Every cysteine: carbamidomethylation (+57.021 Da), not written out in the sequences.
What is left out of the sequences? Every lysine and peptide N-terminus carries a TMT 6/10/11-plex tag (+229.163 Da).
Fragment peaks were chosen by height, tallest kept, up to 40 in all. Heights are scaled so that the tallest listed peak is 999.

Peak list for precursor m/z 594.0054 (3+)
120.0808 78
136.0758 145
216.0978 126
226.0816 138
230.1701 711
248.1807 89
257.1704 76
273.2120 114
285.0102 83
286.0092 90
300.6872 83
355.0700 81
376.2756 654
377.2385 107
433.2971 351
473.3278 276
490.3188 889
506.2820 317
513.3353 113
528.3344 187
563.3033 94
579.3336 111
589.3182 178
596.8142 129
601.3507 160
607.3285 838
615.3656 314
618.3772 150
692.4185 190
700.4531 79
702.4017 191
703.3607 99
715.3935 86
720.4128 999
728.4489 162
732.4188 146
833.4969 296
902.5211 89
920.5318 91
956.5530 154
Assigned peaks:
F immonium: 120.0808
int(SQ): 216.0978
whole tag: 230.1701
y1: 376.2756
b1: 377.2385
y2: 433.2971
y3: 490.3188
b2: 506.2820
a3: 579.3336
b3-H2O: 589.3182
y4-NH3: 601.3507
b3: 607.3285
y4: 618.3772
a4: 692.4185
y5-NH3: 715.3935
b4: 720.4128
y5: 732.4188
b5: 833.4969
b6-H2O: 902.5211
b6: 920.5318
Sequence: FETLLSQNQGGK
Estimated confidence: 0.99
Close rivals: none in contention
Chemical formula: C73[13C]8H132N18[15N]2O24; Calculated monoisotopic mass: 1778.9932 Da; Cleavages seen: 11 of 11; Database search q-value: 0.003; Protein: Glutathione S-transferase P (GSTP1, P09211); Position in protein: 130-141; Organism: Homo sapiens; Peptide ends: one end was not made by the enzyme; Stretches of unproven order: none

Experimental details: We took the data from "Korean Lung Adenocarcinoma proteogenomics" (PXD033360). Species: Homo sapiens. Sample conditions: material: lung tissue; clinical group: never-smoker lung adenocarcinoma without EGFR or ALK alteration; extract: tryptic peptides, high-pH reversed-phase fraction, global proteome; fraction: 12. Peptides were produced with trypsin as the protease. Recorded with HCD fragmentation (instrument: Q Exactive).